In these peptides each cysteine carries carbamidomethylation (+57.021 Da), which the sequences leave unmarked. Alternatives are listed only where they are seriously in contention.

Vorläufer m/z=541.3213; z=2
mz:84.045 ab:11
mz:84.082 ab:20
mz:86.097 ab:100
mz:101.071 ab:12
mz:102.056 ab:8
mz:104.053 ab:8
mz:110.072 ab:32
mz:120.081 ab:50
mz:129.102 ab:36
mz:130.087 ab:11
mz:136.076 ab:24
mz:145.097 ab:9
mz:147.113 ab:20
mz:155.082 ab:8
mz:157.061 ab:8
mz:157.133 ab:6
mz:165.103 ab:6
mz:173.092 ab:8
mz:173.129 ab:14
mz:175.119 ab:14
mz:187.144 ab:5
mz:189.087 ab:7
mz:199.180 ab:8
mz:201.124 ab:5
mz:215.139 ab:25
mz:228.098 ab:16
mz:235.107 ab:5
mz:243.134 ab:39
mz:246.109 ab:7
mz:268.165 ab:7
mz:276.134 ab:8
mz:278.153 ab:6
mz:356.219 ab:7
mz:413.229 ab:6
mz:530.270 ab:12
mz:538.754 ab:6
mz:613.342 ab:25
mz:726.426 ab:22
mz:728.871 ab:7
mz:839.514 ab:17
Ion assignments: {"y1 +R": 175.119, "y3 +HT": 413.229, "y5 +SI": 613.342, "y6 +L": 726.426, "y7 +I": 839.514, "b2 +LE": 243.134, "b3 +I": 356.219, "a2": 215.139, "internal LS-CO": 173.129, "internal LS": 201.124, "imm E-H2O": 84.045, "imm L/I": 86.097, "imm E": 102.056, "imm H": 110.072}
Candidate peptides:
1. LEILSIHTR (almost certain, 99%)
Elemental formula: C48H84N14O14 | Calculated mass: 1080.6291 Da | Backbone bonds with an ion: 5 of 8 | Residues the ladder does not order: L1-E2, S5-I6, H7-T8

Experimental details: Source organism: Giardia duodenalis assemblage B. Conditions of this sample: strain: WBC6; material: trophozoites; genotype: wild type (untransfected); medium: modified TYI-S-33. Digest: trypsin. Setup: Q Exactive HF, HCD.